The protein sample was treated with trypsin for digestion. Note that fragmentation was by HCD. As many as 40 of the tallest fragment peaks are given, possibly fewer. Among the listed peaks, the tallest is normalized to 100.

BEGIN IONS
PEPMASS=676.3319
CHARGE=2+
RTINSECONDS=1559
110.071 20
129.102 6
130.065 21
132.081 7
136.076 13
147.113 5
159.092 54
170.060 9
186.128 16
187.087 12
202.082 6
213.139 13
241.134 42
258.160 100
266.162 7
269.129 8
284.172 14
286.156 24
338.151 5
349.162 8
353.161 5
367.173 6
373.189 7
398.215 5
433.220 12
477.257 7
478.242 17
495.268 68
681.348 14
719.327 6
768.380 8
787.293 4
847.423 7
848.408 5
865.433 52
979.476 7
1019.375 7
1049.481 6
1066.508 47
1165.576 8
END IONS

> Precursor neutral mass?
Subtract 1.00728 from the m/z and multiply the result by 2: 1350.649 Da.

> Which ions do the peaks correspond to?
a(2) = 258.160, y(4) = 495.268, imm W = 159.092, y(7) = 865.433, y(9) = 1066.508, b(2) = 286.156, imm H = 110.071, y(4)-17 = 478.242, y(2) = 284.172, y(5) = 681.348, y(7)^2 = 433.220, y(6) = 768.380, internal PNH = 349.162, y(10) = 1165.576, y(2)-18 = 266.162, y(7)-18 = 847.423, y(8) = 979.476, b(3) = 373.189, y(4)-18 = 477.257, y(9)-17 = 1049.481, internal SN = 202.082, internal PSWPNH = 719.327, y(1)-18 = 129.102, y(7)-17 = 848.408, y(1) = 147.113, y(3) = 398.215

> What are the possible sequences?
WVSNPSWPNHK
ID confidence: confident, 99%

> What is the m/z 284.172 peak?
It is y(2) at m/z 284.172: the last 2 residues (HK), charge 1+.

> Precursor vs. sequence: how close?
m/z calculated: 676.3307. Resulting error: +1.7 ppm.

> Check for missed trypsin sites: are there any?
Count: 0.

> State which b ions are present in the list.
b2 and b3.